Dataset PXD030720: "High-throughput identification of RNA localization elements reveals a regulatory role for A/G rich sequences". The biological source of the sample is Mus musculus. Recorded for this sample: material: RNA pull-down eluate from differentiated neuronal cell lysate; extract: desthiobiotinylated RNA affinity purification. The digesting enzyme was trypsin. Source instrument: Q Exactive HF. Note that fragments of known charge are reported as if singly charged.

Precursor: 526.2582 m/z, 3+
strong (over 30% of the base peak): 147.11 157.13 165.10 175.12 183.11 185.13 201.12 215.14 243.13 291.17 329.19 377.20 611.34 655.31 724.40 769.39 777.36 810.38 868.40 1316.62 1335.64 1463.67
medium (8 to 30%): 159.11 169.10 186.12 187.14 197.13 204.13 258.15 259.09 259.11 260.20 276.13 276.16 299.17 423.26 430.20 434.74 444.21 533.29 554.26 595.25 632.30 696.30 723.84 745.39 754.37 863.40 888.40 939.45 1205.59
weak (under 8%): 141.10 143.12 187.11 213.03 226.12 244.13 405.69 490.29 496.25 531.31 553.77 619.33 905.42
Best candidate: IEEVDKEDEITEK - 99%
PTMs: none; Chemical formula: C66H109N15O29; Calculated monoisotopic mass: 1575.7516 Da; Precursor error: +0.8 ppm; Share of listed intensity explained: 28%; Source protein: Nucleolar protein 58 (Nop58, Q6DFW4); Organism: Mus musculus; Observed mass: 1575.753 Da; Residues whose order the peaks leave open: E7-D8
Peaks accounted for: y1 (147.11), a2 (215.14), b2 (243.13), y2-H2O (258.15), y2 (276.16), y3 (377.20), y4 (490.29), y8²⁺ (496.25), y9²⁺ (553.77), y5 (619.33), y7 (863.40), y10 (1205.59), y11-H2O (1316.62), y12 (1463.67)